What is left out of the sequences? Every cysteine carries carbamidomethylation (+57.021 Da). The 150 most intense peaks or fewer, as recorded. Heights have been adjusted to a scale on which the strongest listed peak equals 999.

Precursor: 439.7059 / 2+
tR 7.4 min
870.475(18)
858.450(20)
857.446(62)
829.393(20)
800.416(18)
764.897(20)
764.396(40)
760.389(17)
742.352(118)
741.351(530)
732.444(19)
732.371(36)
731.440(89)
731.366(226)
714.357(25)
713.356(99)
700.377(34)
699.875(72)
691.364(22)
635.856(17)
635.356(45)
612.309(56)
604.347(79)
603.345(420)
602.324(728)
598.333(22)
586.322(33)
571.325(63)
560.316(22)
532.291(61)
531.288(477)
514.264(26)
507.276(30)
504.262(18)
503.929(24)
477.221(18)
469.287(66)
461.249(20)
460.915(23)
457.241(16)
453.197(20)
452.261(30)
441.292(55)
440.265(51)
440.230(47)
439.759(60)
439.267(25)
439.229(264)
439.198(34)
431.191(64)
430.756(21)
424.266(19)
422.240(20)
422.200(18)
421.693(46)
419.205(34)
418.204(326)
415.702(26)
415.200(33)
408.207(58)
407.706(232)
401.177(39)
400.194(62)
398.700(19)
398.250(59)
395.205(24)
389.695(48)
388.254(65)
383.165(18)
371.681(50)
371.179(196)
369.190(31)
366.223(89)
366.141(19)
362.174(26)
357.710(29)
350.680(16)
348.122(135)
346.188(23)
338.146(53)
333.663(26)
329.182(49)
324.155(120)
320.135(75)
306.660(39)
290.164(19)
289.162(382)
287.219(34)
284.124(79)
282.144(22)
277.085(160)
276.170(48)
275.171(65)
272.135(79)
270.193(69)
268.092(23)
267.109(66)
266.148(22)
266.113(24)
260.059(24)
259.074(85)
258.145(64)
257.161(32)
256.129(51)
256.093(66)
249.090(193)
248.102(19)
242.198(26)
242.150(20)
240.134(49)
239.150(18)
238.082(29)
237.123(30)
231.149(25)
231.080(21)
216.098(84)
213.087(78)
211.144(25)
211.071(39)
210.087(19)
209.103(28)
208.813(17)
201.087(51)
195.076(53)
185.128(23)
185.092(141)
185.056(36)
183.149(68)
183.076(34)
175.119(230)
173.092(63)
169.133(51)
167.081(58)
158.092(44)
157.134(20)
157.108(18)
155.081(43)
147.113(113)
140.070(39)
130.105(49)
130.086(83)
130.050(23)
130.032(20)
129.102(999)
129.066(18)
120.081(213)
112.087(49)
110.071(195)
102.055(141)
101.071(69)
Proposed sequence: M[+15.9949]EALENR (99%)
Mods: oxidation on M1 | Formula: C34H59N11O14S | Precursor error: +1.0 ppm | Share of listed intensity explained: 36% | Bond coverage: 6 of 6 | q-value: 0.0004 | From protein: Matrilin-2 (MATN2, O00339) | Protein positions: 946-952 | Observed mass: 877.397 Da | Order not fixed by the main ion series: none
Annotation: immonium E (102.055), immonium R-17 (112.087), y1-18 (157.108), y1-17 (158.092), y1 (175.119), b2-64 (213.087), a2 (249.090), b2-18 (259.074), y4(2+) (266.148), y2-17 (272.135), b2 (277.085), b3-64 (284.124), y2 (289.162), y2 13C (290.164), b3 (348.122), y3-18 (400.194), y3-17 (401.177), precursor-64(2+) (407.706), precursor-64(2+) 13C (408.207), y3 (418.204), y3 13C (419.205), precursor-17(2+) (431.191), y4-17 (514.264), y4 (531.288), y4 13C (532.291), y5 (602.324), y6-18 (713.356), y6-18 13C (714.357), y6 (731.366), y6 13C (732.371)

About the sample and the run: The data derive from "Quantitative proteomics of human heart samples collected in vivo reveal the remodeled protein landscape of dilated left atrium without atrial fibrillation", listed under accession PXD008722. Source species: Homo sapiens. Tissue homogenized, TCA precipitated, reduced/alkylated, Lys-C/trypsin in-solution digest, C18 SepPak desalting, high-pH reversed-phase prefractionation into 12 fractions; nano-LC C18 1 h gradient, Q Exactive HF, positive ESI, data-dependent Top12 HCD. Conditions of this sample: material: right atrium biopsy; clinical group: mitral valve regurgitation; fraction: 8. The enzyme used for digestion was trypsin. Which fragmentation method? HCD.